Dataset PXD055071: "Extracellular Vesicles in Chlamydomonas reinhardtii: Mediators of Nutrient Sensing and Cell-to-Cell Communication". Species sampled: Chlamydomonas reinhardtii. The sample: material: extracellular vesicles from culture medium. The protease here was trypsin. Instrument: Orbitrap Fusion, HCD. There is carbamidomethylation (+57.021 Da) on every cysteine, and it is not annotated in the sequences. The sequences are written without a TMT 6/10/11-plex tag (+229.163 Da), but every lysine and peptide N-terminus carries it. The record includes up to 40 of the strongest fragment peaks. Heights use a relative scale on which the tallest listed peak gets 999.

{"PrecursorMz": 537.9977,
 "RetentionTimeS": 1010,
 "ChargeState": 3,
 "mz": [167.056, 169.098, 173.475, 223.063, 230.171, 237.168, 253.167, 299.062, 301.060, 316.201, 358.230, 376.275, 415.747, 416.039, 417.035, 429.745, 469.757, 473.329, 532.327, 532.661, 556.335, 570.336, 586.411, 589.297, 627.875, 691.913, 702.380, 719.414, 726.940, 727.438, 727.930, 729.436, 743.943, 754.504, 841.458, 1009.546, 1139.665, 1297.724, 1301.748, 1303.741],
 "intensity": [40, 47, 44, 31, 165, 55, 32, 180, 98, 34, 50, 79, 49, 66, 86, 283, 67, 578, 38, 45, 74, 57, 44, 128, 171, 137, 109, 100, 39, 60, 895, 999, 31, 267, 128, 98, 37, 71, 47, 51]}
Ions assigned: 473.329 (y2); 429.745 (b5²⁺); 754.504 (y5); 627.875 (y9²⁺); 230.171 (intact tag); 589.297 (b3); 841.458 (b5-NH3); 702.380 (b4); 1009.546 (b7-NH3); 376.275 (y1); 469.757 (b6-NH3²⁺); 570.336 (b8²⁺); 237.168 (y2²⁺); 358.230 (b1); 532.661 (parent-NH3³⁺ M+1); 586.411 (y3); 532.327 (parent-NH3³⁺); 1139.665 (b8)
Best hit: QCAIRPAIPK 99%
Chemical formula: C66[13C]8H128N18[15N]2O17S; Calculated mass: 1610.9696 Da; Precursor mass error: +1.0 ppm; Backbone bonds with an ion: 7 of 9; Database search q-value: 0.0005; From protein: Putative copper assimilation accessory protein (CTR3, A8IAT7); Organism: Chlamydomonas reinhardtii; Precursor neutral mass: 1610.971 Da